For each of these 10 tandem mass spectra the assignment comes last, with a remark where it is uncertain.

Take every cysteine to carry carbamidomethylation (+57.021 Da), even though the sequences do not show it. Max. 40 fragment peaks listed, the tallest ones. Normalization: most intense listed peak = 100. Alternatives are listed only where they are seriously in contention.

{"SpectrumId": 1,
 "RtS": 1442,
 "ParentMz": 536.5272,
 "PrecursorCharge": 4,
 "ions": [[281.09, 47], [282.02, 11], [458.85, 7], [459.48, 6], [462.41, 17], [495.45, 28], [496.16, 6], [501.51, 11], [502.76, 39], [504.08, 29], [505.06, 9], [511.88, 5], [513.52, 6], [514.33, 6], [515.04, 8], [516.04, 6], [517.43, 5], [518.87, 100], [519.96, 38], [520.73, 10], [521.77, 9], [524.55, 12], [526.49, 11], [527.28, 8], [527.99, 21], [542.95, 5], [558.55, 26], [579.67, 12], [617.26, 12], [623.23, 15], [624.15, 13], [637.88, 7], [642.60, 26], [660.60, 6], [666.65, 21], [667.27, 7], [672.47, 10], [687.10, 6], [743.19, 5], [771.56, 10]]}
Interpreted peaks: 458.85 = y8^2; 558.55 = y10^2; 623.23 = y11^2; 687.10 = y12^2; 501.51 = y13^3; 771.56 = b6; 515.04 = b8^2; 666.65 = b17^3; 496.16 = b4-NH3
ID: VRQEEEKEAQRPGAKPYQ
Estimated probability: 70%
Also possible: none of these [30%]

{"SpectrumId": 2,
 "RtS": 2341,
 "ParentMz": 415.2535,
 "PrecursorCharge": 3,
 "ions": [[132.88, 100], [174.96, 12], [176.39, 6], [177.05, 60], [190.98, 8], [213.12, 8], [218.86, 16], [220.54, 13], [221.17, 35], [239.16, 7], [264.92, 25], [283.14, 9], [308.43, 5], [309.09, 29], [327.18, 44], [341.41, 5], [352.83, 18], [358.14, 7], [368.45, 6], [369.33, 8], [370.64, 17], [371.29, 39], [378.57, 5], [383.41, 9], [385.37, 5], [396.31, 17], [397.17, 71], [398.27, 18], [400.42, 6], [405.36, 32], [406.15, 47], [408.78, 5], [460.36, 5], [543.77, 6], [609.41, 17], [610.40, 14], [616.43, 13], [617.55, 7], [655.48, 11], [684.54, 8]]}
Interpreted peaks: 174.96 = y1; 358.14 = y6^2; 213.12 = b2; 369.33 = b3; 616.43 = b5; 309.09 = b5^2
ID: LVRCSIARLR
Estimated probability: 40%
Also possible: none of these [60%]

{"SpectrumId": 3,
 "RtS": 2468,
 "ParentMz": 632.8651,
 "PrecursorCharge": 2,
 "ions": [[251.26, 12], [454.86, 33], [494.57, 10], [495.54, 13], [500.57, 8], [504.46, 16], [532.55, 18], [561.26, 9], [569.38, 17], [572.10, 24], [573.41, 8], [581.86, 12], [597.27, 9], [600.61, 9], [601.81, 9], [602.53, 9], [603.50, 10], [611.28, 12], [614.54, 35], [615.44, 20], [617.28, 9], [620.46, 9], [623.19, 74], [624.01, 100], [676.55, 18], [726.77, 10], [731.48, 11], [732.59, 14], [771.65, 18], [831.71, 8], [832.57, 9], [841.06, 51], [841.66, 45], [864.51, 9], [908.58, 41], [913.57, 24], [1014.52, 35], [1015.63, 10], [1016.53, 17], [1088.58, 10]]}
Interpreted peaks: none made
ID: not identified

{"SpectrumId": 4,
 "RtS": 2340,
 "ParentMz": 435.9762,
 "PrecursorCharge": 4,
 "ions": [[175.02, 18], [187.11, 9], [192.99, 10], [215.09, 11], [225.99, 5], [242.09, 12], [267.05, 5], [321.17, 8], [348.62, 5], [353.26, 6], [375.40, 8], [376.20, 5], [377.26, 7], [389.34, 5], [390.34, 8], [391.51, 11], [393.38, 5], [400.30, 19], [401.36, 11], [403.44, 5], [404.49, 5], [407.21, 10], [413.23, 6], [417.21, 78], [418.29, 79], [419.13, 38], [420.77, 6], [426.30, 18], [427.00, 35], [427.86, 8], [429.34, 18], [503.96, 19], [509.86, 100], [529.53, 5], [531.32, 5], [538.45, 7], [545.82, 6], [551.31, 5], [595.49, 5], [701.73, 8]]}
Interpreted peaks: none made
ID: unidentified

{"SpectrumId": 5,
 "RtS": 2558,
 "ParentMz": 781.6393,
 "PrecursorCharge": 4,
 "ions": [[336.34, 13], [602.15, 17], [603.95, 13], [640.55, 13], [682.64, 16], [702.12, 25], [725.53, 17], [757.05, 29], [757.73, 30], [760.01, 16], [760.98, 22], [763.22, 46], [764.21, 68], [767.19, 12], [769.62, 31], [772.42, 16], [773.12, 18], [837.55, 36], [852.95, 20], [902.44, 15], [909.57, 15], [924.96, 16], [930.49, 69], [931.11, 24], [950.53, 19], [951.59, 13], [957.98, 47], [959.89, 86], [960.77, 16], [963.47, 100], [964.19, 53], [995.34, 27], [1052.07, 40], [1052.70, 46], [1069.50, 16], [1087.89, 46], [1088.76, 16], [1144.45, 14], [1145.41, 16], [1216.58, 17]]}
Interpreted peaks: 1052.70 = y8; 902.44 = y15^2; 959.89 = y16^2; 995.34 = y17^2; 1052.07 = y18^2; 1087.89 = y19^2; 725.53 = y19^3; 1144.45 = y20^2; 763.22 = y20^3; 930.49 = y25^3; 963.47 = y26^3; 336.34 = b3; 837.55 = b8; 950.53 = b9; 603.95 = b12^2; 702.12 = b14-H2O^2 or y18^3; 951.59 = b9 isotope
ID: VHVGSEDLIANADVTQHVSVVEDYDKQR
Estimated probability: 90%
Monoisotopic mass: 3122.5269 Da | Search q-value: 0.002 | Stretches of unproven order: V1-H2, G4-L8, V14-V20, V21-R28

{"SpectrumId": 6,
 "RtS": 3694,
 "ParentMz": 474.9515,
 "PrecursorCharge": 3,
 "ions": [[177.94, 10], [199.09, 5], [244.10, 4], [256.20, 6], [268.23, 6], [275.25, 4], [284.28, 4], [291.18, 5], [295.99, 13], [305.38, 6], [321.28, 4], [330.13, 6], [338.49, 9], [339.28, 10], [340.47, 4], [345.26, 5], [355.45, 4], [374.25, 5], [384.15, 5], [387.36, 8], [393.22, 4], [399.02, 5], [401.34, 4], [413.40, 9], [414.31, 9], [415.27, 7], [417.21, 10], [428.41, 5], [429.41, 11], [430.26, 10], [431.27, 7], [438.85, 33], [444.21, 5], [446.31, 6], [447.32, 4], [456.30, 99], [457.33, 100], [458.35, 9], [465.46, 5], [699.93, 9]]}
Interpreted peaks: none made
ID: no reliable match

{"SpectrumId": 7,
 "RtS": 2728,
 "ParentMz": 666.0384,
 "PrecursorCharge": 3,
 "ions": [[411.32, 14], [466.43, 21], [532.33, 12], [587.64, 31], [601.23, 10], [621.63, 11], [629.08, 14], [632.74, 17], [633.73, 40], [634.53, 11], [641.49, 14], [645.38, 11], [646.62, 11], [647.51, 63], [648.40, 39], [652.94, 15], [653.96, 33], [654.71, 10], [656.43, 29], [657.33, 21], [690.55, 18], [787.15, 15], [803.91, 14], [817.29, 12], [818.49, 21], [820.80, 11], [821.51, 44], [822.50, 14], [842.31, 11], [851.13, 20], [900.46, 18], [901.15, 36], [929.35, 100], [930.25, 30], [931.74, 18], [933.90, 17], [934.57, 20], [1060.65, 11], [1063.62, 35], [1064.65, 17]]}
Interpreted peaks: none made
ID: unidentified

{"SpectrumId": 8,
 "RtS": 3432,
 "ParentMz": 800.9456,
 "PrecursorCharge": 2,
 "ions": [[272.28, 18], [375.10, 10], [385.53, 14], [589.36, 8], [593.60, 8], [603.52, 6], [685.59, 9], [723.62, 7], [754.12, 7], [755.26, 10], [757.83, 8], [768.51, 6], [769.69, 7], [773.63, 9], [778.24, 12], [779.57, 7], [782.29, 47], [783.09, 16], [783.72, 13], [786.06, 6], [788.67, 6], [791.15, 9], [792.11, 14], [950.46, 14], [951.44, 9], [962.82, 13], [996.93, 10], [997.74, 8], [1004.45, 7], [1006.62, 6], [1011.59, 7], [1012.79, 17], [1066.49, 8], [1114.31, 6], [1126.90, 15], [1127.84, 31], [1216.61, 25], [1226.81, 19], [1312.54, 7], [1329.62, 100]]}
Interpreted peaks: 272.28 = y2; 385.53 = y3; 768.51 = y7; 1012.79 = y9; 1127.84 = y10; 1226.81 = y11; 375.10 = b4; 589.36 = b6; 1004.45 = b10; 1216.61 = b12; 1329.62 = b13; 792.11 = precursor-H2O^2
ID: VAGFVDPFGNVLIPR
Estimated probability: 95%
Monoisotopic mass: 1599.8773 Da | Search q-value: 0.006 | Stretches of unproven order: V1-F4, P7-F8, G9-N10, V11-L12, P14-R15

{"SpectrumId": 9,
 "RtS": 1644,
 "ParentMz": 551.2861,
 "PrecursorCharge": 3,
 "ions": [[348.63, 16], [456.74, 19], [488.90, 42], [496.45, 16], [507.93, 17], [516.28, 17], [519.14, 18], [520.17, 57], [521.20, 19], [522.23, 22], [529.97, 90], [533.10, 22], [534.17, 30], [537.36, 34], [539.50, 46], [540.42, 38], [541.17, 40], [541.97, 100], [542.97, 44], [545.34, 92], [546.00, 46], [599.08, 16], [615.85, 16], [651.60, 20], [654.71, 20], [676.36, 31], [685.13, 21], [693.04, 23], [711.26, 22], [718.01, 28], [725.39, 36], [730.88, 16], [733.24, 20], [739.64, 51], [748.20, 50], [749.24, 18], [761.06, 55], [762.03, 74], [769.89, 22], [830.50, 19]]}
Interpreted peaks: none made
ID: not identified

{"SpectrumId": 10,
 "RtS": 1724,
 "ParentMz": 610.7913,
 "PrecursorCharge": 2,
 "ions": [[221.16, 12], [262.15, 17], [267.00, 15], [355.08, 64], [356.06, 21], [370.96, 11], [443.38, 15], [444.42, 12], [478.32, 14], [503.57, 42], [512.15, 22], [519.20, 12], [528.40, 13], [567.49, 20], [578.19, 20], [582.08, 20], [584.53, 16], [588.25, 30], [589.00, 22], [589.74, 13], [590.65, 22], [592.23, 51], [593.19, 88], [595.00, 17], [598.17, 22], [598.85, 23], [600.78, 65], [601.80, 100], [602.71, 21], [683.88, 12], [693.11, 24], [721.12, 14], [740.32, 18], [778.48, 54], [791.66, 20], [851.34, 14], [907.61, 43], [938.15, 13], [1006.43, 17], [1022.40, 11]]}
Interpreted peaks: 262.15 = y2; 592.23 = y5; 721.12 = y6; 778.48 = y7; 907.61 = y8; 443.38 = b4; 601.80 = precursor-H2O^2
ID: KGKEGESDQDK
Estimated probability: 65%
Also possible: none of these [35%]

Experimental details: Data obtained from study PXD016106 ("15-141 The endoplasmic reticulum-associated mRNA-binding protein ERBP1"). The sample derives from Trypanosoma brucei. The study characterises the Trypanosoma brucei ER-associated mRNA-binding protein ERBP1. Proteins co-purifying with TAP-tagged ERBP1 from bloodstream-form cells were identified by LC-MS in three independent experiments, with TAP-GFP cell lines as control. Tandem affinity purification of TAP-ERBP1 (IgG sepharose, TEV cleavage, calmodulin column, EGTA elution) from bloodstream-form T. brucei; co-purifying proteins analysed by LC-MS on an LTQ Orbitrap; label-free quantification. Recorded for this sample: material: bloodstream-form cells, affinity-purified protein complexes; extract: tandem affinity purification eluate. The peptides result from digestion with trypsin. The instrument in this experiment was LTQ Orbitrap; ions were fragmented by CID. Low-resolution MS/MS; allow 0.5 m/z on fragment masses.